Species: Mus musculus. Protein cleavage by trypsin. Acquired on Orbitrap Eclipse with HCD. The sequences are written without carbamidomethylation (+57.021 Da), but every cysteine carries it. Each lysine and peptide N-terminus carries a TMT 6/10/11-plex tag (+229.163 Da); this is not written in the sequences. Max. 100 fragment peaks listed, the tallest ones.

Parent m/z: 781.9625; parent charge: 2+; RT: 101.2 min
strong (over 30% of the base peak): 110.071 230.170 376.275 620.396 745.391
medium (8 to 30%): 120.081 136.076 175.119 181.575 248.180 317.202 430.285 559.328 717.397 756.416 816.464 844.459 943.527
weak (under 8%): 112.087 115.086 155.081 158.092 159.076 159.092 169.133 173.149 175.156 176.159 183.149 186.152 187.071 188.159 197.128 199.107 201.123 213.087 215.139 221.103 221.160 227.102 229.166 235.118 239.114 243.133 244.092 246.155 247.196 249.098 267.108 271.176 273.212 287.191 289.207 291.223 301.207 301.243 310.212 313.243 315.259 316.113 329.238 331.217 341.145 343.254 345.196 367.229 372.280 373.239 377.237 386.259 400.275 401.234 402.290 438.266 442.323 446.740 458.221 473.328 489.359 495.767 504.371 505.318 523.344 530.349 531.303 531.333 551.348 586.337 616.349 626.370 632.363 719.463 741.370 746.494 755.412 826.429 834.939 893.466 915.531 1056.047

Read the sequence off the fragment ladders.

The precursor is at m/z 781.9625, its charge is 2+, and its neutral mass is 1561.910 Da.

y series (read from the C-terminus; start 19.018, water plus a proton):
y1 376.275: +357.257 = K(+229.16)
y2 523.344: +147.069 = F
y3 620.396: +97.052 = P
y4 719.463: +99.067 = V
Remainder from the last y ion to MH+: 843.45 = residues left unassigned

b fragments, read from the N-terminus, starting with one proton (1.007):
b1 317.202: +316.195 = S with the terminal +229.16
b2 430.285: +113.083 = L/I
b3 559.328: +129.043 = E
b4 616.349: +57.021 = G
b5 745.391: +129.042 = E
b6 844.459: +99.068 = V
b7 943.527: +99.068 = V
(MH+ - H2O) less the final b ion: 601.38 = residues left unassigned

This spectrum was matched to SLEGEVVPFK, which has a computed mass of 1561.912 Da. The masses do not tell L from I, so that choice is not read from the ladders.

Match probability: 99%
Labelled peaks:
230.170 tag ion
376.275 y1
745.391 b5
620.396 y3
844.459 b6
317.202 b1
943.527 b7
120.081 imm. F
717.397 a5
430.285 b2
559.328 b3
816.464 a6
616.349 b4
719.463 y4
289.207 a1
523.344 y2
402.290 a2
531.333 a3
915.531 a7
316.113 int EGE